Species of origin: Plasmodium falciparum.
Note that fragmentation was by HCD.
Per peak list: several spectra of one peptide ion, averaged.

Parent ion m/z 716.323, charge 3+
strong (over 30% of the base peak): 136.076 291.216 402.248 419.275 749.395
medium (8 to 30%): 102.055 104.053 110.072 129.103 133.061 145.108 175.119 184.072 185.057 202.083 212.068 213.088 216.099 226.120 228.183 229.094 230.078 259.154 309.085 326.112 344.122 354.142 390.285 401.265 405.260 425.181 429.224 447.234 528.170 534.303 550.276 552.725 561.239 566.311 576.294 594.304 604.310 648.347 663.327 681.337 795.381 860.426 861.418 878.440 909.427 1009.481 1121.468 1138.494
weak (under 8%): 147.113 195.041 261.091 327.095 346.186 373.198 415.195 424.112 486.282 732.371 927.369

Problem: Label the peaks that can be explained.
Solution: 291.216 (y1 +K(itraq4)), 419.275 (y2 +Q), 534.303 (y3 +D), 648.347 (y4 +N), 749.395 (y5 +T), 878.440 (y6 +E), 1009.481 (y7 +M), 259.154 (b1 +(itraq4)-N), 346.186 (b2 +S), 447.234 (b3 +T), 594.304 (b4 +F), 681.337 (b5 +S), 795.381 (b6 +N), 909.427 (b7 +N), 1138.494 (b9 +ND), 401.265 (y2-18), 402.248 (y2-17), 732.371 (y5-17), 860.426 (y6-18), 861.418 (y6-17), 429.224 (b3-18), 576.294 (b4-18), 663.327 (b5-18), 1121.468 (b9-17), 566.311 (a4), 184.072 (internal SN-18), 202.083 (internal SN), 216.099 (internal TN), 229.094 (internal NN), 230.078 (internal ND), 261.091 (internal ME), 344.122 (internal NND), 102.055 (imm E), 104.053 (imm M), 145.108 (tag ion)

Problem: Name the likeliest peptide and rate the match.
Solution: (itraq4)-NSTFSNNNDMETNDQK(itraq4)
Confidence: confident
Other possibilities: none close

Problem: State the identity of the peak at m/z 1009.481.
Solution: The peak at m/z 1009.481 belongs to y7, i.e. the last 7 residues (METNDQK), charge 1+.

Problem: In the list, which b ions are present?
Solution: b1, b2, b3, b4, b5, b6, b7 and b9.